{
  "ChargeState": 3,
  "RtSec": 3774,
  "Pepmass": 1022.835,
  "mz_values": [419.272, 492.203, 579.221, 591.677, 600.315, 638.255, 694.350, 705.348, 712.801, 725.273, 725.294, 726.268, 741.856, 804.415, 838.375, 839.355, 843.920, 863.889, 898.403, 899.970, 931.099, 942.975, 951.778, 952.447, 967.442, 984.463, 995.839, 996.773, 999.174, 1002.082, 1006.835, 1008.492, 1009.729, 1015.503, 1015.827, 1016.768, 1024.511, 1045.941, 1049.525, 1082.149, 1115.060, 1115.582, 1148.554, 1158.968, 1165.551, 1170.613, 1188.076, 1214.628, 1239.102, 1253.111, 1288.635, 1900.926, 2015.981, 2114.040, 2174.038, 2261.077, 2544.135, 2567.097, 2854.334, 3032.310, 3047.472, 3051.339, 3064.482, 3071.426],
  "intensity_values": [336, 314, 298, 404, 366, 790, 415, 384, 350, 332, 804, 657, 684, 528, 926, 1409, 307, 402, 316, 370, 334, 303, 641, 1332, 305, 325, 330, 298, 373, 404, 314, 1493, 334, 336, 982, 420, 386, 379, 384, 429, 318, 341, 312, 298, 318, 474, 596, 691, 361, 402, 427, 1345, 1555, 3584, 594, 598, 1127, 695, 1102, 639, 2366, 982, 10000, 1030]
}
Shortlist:
* VLYDAEISQIHQSVTDTNVILSM[+15.9949]DN[+0.9840]SR selected as M+1 - low
* VLYDAEISQ[+0.9840]IHQSVTDTNVILSM[+15.9949]DN[+0.9840]SR - very low
* VLYDAEISQIHQ[+0.9840]SVTDTNVILSM[+15.9949]DN[+0.9840]SR - very low
Protein: Keratin, type II cytoskeletal 2 epidermal (KRT2, P35908)
Position in protein: 315-341
Organism: Homo sapiens
Assignments under the best match: 492.203 = y_4; 726.268 = y_6; 839.355 = y_7; 952.447 = y_8; 1165.551 = y_10; 967.442 = y_17 2+; 1188.076 = y_21 2+; 951.778 = y_25 3+; 804.415 = b_7; 1900.926 = b_17; 2114.040 = b_19; 1170.613 = b_21 2+

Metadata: Origin (species): Chlamydomonas reinhardtii. The study asks how mitochondrial complex I, including the ferredoxin bridge and carbonic anhydrase domain, is assembled in Chlamydomonas reinhardtii, focusing on the assembly factor NDUFAF3. Mitochondria from a strain with C-terminally 3xFLAG-tagged NDUFAF3 were used for anti-FLAG immunoprecipitations, compared with wild-type mitochondria. Protein G immunoprecipitations with or without TYKY antibodies were also run, and interacting proteins were identified by mass spectrometry. Conditions of this sample: material: purified mitochondria; extract: immunoprecipitation eluate. Proteolytic enzyme: trypsin. Instrument of acquisition: Q Exactive.